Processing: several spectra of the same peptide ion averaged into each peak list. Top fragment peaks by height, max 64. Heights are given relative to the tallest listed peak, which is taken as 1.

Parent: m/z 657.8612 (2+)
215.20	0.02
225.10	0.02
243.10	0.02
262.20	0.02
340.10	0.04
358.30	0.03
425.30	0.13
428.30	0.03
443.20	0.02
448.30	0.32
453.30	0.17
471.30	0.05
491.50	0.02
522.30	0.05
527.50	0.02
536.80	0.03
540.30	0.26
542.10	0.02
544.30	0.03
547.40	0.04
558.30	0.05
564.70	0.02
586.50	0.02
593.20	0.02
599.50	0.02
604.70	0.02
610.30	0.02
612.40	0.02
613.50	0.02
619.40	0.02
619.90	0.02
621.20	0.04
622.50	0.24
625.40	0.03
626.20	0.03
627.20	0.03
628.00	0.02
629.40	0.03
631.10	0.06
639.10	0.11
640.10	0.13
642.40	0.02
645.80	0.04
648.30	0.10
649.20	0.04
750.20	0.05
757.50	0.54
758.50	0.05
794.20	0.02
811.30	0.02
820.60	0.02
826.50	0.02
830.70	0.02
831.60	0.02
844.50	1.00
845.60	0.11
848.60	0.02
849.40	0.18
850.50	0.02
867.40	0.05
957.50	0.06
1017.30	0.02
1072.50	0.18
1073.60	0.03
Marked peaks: 262.20 y2, 340.10 b3-H2O, 358.30 b3, 443.20 a4, 448.30 y4, 453.30 b4-H2O, 471.30 b4, 536.80 y10^2+, 540.30 b5-H2O, 547.40 y5, 558.30 b5, 642.40 y6-H2O, 757.50 y7, 758.50 y7 isotope, 844.50 y8, 845.60 y8 isotope, 849.40 b8-H2O, 850.50 b8-H2O isotope, 867.40 b8, 957.50 y9, 1072.50 y10, 1073.60 y10 isotope
Best match: EIDISPLVSVDK
Confidence: 99%
Could also be: none
Modifications: none
Chemical formula: C58H99N13O21
Monoisotopic mass: 1313.7078 Da

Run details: The sample material stems from Schizosaccharomyces pombe. Fragmentation = CID. Expect fragment mass errors of up to 0.5 m/z.